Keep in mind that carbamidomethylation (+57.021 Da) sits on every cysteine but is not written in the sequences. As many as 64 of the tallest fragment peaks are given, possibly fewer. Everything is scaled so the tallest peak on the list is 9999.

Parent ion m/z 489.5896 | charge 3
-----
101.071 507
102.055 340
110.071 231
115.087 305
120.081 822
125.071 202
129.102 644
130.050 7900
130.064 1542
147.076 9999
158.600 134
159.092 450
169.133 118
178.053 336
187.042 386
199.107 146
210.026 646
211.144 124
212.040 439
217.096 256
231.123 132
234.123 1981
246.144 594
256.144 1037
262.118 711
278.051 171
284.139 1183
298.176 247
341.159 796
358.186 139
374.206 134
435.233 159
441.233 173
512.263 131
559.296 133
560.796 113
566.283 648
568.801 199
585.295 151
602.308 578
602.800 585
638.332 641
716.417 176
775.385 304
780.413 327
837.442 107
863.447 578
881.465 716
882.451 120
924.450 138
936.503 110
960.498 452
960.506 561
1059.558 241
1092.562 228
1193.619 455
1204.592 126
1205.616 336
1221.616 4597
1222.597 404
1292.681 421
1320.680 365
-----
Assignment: NFGKHPVTPWGVQ
ID confidence: 65%
Could also be: none
Fragment ions: Q immonium 101.071, H immonium 110.071, F immonium 120.081, y1-17 130.050, y1 147.076, W immonium 159.092, int(TP) 199.107, a2 234.123, y2 246.144, b2 262.118, b5-17^2+ 284.139, int(PVT) 298.176, int(PWG) 341.159, int(HPVT) 435.233, b8^2+ 441.233, b5-18 566.283, b11-18^2+ 602.308, b11-17^2+ 602.800, int(PVTPWG) 638.332, b7 780.413, b8-18 863.447, b8 881.465, b9-18 960.506, a11 1193.619, b11-17 1204.592, b11 1221.616, a12 1292.681, b12 1320.680

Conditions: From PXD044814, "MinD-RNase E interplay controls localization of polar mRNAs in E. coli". Species sampled: Escherichia coli. Peptides were generated by digestion with trypsin. Instrument used: Q Exactive Plus. Note that fragments of known charge are reported as if singly charged.